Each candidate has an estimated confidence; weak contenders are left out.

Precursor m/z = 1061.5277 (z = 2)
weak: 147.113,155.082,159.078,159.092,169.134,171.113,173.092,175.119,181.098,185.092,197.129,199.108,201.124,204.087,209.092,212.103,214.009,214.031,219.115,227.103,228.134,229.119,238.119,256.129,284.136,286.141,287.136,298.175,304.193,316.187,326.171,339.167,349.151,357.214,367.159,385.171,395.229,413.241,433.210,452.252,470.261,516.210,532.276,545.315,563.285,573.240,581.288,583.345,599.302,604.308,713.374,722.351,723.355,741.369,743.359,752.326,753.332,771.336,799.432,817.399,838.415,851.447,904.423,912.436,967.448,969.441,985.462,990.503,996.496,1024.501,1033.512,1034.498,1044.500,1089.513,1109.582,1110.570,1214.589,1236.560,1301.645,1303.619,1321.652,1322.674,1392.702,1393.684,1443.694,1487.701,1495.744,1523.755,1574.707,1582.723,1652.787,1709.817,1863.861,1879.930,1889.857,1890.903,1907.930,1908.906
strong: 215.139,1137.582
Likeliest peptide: SAQFGLHPWLPSAMEGPTPV (confidence 99%)
Chemical formula: C98H144N24O27S | Calculated monoisotopic mass: 2121.0353 Da | Share of listed intensity explained: 66% | Observed mass: 2121.041 Da | Specificity: one end was not made by the enzyme | Residues whose order the peaks leave open: S1-A2, F4-L6, P11-S12, P19-V20
Marked peaks: {"y2": 215.139, "y3": 316.187, "y4": 413.241, "y5": 470.261, "y6": 599.302, "y10": 985.462, "b2": 159.078, "b3": 287.136, "b6": 604.308, "b7": 741.369, "b8": 838.415, "b9": 1024.501, "b10": 1137.582, "b12": 1321.652, "b13": 1392.702, "b14": 1523.755, "b15": 1652.787, "b16": 1709.817, "b18": 1907.930, "y2-H2O": 197.129, "y3-H2O": 298.175, "y4-H2O": 395.229, "y5-H2O": 452.252, "y6-H2O": 581.288, "y10-H2O": 967.448, "b7-H2O": 723.355, "b18-NH3": 1890.903, "a7": 713.374, "a10": 1109.582, "a14": 1495.744, "int. GP": 155.082, "int. GL": 171.113, "int. PT-H2O": 181.098, "int. PS": 185.092, "int. PT": 199.108, "int. PSA-H2O": 238.119, "int. PSA": 256.129, "int. EGPT": 385.171, "int. PSAME": 516.210, "imm(W)": 159.092}

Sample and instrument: The study's record names Callithrix jacchus and Mus musculus. Conditions of this sample: health: normal; time: adult; extract: postsynaptic density fraction. The digesting enzyme was trypsin. The mass spectrometer used was Q Exactive HF-X, with HCD as the fragmentation method.